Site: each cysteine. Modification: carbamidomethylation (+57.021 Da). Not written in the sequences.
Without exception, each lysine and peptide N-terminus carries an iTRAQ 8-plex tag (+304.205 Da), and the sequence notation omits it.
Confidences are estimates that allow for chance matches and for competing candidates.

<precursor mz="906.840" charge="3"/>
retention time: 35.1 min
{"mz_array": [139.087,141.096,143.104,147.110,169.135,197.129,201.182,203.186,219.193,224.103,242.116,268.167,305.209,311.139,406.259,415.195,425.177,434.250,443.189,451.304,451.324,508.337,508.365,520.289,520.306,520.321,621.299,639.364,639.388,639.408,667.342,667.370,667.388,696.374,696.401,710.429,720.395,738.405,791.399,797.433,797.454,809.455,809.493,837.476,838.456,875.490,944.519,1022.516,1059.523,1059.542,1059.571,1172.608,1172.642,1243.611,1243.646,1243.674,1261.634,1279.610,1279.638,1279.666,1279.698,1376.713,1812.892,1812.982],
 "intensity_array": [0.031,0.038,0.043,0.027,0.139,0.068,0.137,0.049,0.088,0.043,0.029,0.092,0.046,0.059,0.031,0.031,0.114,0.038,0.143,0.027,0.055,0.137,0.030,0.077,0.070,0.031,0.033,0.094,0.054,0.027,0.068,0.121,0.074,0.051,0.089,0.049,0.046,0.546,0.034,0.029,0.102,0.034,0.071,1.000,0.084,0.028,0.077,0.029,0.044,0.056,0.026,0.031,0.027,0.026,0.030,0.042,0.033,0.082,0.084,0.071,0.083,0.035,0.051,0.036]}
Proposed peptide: TNFAVPSGSNPVAIDFTGMGK, confident
Modifications: only the fixed ones
Bonds covered: 16 of 20
From protein: Beta-galactosidase (Ahy_A08g039298, A0A445BVV8)
Organism: Arachis hypogaea
Measured neutral mass: 2717.498 Da
Residues the ladder does not order: P6-N10
Annotation:
  451.32 y(1)
  508.34 y(2)
  639.39 y(3)
  696.40 y(4)
  797.45 y(5)
  944.52 y(6)
  1059.54 y(7)
  1172.64 y(8)
  1243.67 y(9)
  720.40 y(11)^2+
  406.26 b(1)
  520.31 b(2)
  667.37 b(3)
  738.41 b(4)
  837.48 b(5)
  1279.67 b(10)
  1376.71 b(11)
  1261.63 b(10)-H2O
  169.14 internal-VP-CO
  197.13 internal-VP
  268.17 internal-AVP
  443.19 internal-PSGSN

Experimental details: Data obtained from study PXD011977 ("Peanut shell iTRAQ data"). The analysed material came from Arachis hypogaea. Recorded for this sample: run type: fraction series; material: shell; extract: high-pH reversed-phase peptide fraction; itraq channels: mixed treatment conditions. Peptides were produced with trypsin as the protease. The data come from TripleTOF 5600.